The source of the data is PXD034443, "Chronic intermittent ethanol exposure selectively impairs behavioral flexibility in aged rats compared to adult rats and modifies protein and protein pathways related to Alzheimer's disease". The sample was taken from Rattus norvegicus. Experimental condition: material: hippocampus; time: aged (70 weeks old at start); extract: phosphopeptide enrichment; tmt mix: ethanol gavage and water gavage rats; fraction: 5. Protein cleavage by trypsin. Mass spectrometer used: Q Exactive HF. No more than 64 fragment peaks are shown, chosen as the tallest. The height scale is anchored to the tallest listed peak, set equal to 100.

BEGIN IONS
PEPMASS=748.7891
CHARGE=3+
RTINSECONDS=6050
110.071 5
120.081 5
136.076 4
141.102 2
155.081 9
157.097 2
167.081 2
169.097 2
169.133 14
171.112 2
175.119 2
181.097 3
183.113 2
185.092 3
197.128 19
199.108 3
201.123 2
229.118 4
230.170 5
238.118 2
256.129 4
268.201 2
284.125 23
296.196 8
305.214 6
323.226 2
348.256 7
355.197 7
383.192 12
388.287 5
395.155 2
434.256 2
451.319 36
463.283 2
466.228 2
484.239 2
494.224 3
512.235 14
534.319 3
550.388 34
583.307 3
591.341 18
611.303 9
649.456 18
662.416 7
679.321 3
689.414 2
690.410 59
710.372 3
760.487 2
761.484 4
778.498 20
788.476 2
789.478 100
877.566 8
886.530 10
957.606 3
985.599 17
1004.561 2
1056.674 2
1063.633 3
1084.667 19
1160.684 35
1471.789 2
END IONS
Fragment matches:
y1 451.319
y2 550.388
y3 649.456
y4 778.498
y5 877.566
y7 1063.633
y8 1160.684
b2 463.283
b3 534.319
b4 591.341
b5 690.410
b6 789.478
b7 886.530
b8 985.599
b9 1084.667
y4-H2O 760.487
a5 662.416
a6 761.484
a8 957.606
a9 1056.674
PG internal 155.081
GV internal 157.097
VP-CO internal 169.133
VP internal 197.128
EV-CO internal 201.123
EV internal 229.118
PGE internal 284.125
VVP internal 296.196
VPGE internal 383.192
PGEVE internal 512.235
PGEVEV internal 611.303
intact tag 305.214
Peptide candidates:
1. [TMTpro]-GTAGVVPVVPGEVEVVK[TMTpro]	near certain, 99%
Molecular formula: C90[13C]14H176N20[15N]4O29; Cleavages seen: 14 of 16; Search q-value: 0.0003; Observed mass: 2243.345 Da; Order not shown by the fragments: G1-T2, G11-E12